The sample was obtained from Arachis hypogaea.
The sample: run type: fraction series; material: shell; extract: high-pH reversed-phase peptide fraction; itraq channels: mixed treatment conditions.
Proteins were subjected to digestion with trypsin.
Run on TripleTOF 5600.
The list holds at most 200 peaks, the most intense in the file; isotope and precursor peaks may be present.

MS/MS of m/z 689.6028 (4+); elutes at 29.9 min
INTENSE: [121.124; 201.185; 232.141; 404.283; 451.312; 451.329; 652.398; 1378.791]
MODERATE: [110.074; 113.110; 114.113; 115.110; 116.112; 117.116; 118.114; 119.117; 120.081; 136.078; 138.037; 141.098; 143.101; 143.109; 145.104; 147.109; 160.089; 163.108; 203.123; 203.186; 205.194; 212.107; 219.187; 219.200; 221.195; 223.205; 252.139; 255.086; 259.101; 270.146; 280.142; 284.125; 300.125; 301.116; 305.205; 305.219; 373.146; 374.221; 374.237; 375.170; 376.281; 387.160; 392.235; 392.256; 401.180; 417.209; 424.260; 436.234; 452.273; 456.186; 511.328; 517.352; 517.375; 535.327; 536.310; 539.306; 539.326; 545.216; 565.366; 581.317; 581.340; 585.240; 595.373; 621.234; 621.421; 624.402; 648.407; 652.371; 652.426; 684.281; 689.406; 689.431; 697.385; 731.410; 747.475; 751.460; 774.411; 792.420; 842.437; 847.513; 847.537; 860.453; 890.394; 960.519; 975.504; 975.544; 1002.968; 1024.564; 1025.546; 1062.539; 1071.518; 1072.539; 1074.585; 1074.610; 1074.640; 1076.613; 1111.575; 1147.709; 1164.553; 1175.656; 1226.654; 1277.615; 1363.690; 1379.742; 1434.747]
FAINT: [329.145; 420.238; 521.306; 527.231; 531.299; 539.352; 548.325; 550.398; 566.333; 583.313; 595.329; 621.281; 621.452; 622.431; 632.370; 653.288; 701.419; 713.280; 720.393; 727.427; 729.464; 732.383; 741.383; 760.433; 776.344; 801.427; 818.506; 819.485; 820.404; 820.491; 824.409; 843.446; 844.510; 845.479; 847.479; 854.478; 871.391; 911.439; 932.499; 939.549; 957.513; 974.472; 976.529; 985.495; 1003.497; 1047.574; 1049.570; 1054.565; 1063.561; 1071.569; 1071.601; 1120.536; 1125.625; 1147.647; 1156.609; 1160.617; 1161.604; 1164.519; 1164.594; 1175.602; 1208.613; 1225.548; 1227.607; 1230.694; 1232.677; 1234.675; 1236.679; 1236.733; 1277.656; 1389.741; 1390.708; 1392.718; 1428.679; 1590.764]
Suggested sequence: [iTRAQ8plex]-SFLVSADMAHALHPNYMDK[iTRAQ8plex] (confidence 99%)
Formula: C109[13C]14H191N31[15N]2O34S2 | Bond coverage: 13 of 18 | Residues whose order the peaks leave open: S1-F2, S5-D7, M8-A9, H13-P14
Fragment annotation: 110.074 immonium H, 113.110 reporter, 114.113 reporter, 115.110 reporter, 116.112 reporter, 117.116 reporter, 118.114 reporter, 119.117 reporter, 136.078 immonium Y, 451.312 y1, 521.306 b2-H2O, 539.306 b2, 548.325 y2-H2O, 566.333 y2, 624.402 a3, 652.398 b3, 697.385 y3, 751.460 b4, 774.411 b12^2, 842.437 y4-H2O, 843.446 y4-H2O iso1, 860.453 y4, 974.472 y5, 1002.968 y15^2, 1024.564 b7, 1208.613 y7, 1226.654 b9, 1363.690 b10, 1392.718 y9, 1434.747 b11